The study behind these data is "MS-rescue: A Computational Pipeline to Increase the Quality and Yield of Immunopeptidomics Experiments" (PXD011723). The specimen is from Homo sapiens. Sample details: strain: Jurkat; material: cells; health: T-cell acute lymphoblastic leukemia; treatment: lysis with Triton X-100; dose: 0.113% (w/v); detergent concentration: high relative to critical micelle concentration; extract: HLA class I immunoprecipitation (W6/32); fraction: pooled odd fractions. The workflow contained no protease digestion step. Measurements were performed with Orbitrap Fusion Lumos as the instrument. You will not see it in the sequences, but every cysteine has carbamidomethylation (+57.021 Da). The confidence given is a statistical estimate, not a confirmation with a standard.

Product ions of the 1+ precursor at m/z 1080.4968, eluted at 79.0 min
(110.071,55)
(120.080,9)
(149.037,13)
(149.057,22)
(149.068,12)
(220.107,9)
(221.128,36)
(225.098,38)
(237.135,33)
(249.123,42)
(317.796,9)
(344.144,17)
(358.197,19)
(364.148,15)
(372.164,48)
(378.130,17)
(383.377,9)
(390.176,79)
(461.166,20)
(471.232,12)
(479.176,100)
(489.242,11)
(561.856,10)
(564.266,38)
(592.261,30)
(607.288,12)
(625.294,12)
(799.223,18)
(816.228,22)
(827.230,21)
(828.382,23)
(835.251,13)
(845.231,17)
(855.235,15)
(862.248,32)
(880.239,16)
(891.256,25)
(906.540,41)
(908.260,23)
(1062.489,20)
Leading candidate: TFDDIVHSF (99%)
PTMs: none
Monoisotopic mass: 1079.4924 Da
Precursor error: -2.6 ppm
Share of listed intensity explained: 64%
Backbone bonds with an ion: 6 of 8
Protein: Fatty acid synthase (FASN, P49327)
Position in protein: 545-553
Protein's organism: Homo sapiens
Measured neutral mass: 1079.490 Da
Identified fragments: 390.176 -> y3+, 489.242 -> y4+, 249.123 -> b2+, 364.148 -> b3+, 479.176 -> b4+, 592.261 -> b5+, 828.382 -> b7+, 372.164 -> y3-H2O+, 471.232 -> y4-H2O+, 461.166 -> b4-H2O+, 221.128 -> a2+, 564.266 -> a5+, 1062.489 -> parent-H2O+, 225.098 -> internal-HS, 237.135 -> internal-VH, 344.144 -> internal-DDI, 378.130 -> internal-FDD, 110.071 -> imm(H), 120.080 -> imm(F)